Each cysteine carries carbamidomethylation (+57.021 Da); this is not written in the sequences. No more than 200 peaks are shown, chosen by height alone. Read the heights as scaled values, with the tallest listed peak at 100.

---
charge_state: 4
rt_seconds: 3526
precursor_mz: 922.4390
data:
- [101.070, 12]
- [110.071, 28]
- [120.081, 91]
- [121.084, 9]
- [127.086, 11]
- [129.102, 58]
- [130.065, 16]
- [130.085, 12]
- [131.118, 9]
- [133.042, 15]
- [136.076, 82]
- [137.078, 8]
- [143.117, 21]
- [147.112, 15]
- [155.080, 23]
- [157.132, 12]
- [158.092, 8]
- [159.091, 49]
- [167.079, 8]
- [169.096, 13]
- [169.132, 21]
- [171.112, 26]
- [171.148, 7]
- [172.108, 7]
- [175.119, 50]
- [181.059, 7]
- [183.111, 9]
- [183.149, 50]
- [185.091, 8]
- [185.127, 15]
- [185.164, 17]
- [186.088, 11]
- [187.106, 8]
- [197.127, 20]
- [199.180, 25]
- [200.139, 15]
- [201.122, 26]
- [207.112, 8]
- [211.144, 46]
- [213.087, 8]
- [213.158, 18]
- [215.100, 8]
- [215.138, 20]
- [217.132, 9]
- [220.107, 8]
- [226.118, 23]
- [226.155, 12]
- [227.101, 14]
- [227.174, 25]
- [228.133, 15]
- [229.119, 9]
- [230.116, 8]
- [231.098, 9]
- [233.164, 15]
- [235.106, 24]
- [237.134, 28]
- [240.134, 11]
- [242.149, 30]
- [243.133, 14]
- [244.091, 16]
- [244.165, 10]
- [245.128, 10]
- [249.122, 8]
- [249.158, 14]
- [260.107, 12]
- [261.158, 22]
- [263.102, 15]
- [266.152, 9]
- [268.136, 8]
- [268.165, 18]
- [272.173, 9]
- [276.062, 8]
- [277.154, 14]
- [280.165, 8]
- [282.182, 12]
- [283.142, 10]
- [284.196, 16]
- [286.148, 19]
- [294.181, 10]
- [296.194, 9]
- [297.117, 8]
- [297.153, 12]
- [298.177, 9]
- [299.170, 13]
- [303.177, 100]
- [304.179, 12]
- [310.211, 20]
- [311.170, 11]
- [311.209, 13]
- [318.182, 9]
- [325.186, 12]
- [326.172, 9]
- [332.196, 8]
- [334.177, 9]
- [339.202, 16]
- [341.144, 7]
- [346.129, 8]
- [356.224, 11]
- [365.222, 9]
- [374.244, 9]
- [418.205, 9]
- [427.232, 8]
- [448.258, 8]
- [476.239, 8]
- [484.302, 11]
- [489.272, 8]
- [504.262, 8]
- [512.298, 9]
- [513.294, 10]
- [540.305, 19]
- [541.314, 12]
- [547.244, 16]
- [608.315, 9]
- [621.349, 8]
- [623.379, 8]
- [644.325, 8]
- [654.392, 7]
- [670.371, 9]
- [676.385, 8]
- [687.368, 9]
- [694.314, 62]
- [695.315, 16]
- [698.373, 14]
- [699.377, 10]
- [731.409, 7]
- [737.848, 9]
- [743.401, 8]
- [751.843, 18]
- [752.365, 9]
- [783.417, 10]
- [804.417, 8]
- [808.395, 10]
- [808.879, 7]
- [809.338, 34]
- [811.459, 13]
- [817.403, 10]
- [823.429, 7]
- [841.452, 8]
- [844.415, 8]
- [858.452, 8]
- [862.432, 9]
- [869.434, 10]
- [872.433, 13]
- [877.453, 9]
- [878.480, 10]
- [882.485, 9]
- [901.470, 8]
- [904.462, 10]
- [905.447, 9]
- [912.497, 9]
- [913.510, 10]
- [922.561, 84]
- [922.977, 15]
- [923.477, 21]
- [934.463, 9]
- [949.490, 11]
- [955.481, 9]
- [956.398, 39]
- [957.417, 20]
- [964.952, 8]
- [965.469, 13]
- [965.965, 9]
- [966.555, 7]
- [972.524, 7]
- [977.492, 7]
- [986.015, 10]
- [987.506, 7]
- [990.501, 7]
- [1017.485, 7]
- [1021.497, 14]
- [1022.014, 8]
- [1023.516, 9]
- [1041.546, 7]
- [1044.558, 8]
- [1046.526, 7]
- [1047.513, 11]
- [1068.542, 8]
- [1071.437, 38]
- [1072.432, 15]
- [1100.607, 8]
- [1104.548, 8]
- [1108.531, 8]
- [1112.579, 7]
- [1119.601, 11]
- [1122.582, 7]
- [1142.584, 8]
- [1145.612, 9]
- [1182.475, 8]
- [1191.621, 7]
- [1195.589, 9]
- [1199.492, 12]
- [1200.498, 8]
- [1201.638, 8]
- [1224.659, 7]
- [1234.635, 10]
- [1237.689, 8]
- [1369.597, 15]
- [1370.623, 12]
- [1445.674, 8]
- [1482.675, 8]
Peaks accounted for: 175.119 = y1 +R, 303.177 = y2 +Q, 418.205 = y3 +D, 547.244 = y4 +E, 694.314 = y5 +F, 809.338 = y6 +D, 956.398 = y7 +F, 1071.437 = y8 +D, 1199.492 = y9 +Q, 1369.597 = y11 +GL, 1482.675 = y12 +L, 237.134 = b2 +VH, 365.222 = b3 +K, 512.298 = b4 +F, 698.373 = b5 +W, 811.459 = b6 +L, 912.497 = b7 +T, 1041.546 = b8 +E, 751.843 = b11++ +DCW, 808.395 = b12++ +L, 964.952 = b15++ +QAN, 1021.497 = b16++ +L, 1047.513 = b25+++, 158.092 = y1-NH3, 286.148 = y2-NH3, 1182.475 = y9-NH3, 484.302 = a4, 284.196 = int. LGL, 299.170 = int. ANL, 334.177 = int. YLG, 427.232 = int. LQAN, 101.070 = imm Q, 110.071 = imm H, 120.081 = imm F, 133.042 = imm C(cam), 136.076 = imm Y, 159.091 = imm W, 121.084 = imm F iso1, 137.078 = imm Y iso1, 304.179 = y2 iso1, 695.315 = y5 iso1, 699.377 = b5 iso1, 1072.432 = y8 iso1, 1200.498 = y9 iso1
Leading candidate: VHKFWLTEDCWLQANLYLGLQDFDFEDQR, 99%
PTMs: only the fixed ones
Elemental formula: C170H240N42O49S
Theoretical neutral mass: 3685.7300 Da
Mass error: -0.8 ppm
Explained intensity: 34%
Bonds covered: 22 of 28

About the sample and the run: Experimental condition: run type: standard. These are HCD spectra. Origin: chemical peptide synthesis.